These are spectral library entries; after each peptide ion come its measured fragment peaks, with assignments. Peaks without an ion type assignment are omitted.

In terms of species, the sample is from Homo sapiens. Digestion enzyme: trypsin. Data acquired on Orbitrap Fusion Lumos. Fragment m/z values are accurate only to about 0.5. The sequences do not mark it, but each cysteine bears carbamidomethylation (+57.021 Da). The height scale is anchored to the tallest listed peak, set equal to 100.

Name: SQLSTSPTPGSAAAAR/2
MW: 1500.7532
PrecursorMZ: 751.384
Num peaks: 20
175.17 8 y1
198.10 4 b2-H2O
199.18 9 b2-NH3
216.15 72 b2
311.30 5 b3-H2O
329.24 24 b3
416.28 10 b4
684.39 5 b7-NH3
700.57 37 y8
701.45 13 b7
801.66 4 y9
898.55 100 y10
899.67 30 y10 isotope
985.61 40 y11
986.56 16 y11 isotope
1086.75 20 y12
1087.57 13 y12 isotope
1173.72 20 y13
1174.61 14 y13 isotope
1286.76 6 y14
Est. probability: 0.99